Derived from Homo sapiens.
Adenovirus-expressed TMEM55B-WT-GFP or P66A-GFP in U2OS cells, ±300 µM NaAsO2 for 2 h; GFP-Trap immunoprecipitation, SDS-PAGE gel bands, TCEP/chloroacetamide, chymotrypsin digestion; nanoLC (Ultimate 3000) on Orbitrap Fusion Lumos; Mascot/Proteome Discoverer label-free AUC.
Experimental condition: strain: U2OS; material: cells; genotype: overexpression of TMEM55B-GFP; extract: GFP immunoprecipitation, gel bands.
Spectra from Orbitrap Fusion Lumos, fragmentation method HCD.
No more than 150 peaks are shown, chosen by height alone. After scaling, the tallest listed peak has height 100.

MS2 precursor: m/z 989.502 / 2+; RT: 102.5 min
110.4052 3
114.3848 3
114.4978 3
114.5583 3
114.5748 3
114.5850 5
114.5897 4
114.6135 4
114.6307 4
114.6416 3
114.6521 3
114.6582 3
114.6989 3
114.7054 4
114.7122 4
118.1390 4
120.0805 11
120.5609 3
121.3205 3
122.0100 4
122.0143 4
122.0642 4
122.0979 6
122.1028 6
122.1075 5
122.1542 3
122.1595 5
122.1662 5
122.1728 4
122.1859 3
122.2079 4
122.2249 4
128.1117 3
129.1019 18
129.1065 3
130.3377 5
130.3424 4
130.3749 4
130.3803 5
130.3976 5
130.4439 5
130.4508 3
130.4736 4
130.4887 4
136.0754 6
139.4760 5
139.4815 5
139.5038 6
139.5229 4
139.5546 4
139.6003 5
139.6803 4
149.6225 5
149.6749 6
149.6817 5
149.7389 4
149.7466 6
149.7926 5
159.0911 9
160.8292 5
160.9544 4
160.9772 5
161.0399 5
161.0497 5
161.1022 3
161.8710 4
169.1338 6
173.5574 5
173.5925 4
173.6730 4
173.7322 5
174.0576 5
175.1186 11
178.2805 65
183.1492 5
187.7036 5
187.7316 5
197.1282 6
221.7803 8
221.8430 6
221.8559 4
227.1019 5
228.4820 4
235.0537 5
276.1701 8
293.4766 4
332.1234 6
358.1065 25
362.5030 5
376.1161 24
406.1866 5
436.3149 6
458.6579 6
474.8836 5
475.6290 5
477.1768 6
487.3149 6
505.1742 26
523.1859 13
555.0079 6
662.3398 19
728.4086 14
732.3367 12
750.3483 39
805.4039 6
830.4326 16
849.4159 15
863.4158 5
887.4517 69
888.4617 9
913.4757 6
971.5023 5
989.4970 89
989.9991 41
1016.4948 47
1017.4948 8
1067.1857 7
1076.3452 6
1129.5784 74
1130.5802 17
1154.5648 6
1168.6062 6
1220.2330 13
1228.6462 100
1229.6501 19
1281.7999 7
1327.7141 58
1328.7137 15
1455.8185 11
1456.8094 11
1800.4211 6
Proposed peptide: [Acetyl]-MDSFKVVLEGPAPWGFR - secure, 99%
PTMs: acetylation on the N-terminus
Theoretical neutral mass: 1976.9819 Da
Share of listed intensity explained: 59%
Bond coverage: 11 of 16
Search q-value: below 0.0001
Species: Homo sapiens
Observed mass: 1976.989 Da
Matched peaks:
120.08	imm. F
159.09	imm. W
174.06	b1
175.12	y1
276.17	int. FK
358.11	b3-H2O
376.12	b3
505.17	b4-H2O
523.19	b4
662.34	y5
728.41	y13++
732.34	b6-H2O
750.35	b6
830.43	y7
849.42	b7
887.45	y8
888.46	y8 isotope
989.50	parent++
990.00	parent++ isotope
1016.49	y9
1017.49	y9 isotope
1129.58	y10
1130.58	y10 isotope
1228.65	y11
1229.65	y11 isotope
1327.71	y12
1328.71	y12 isotope
1455.82	y13
1456.81	y13 isotope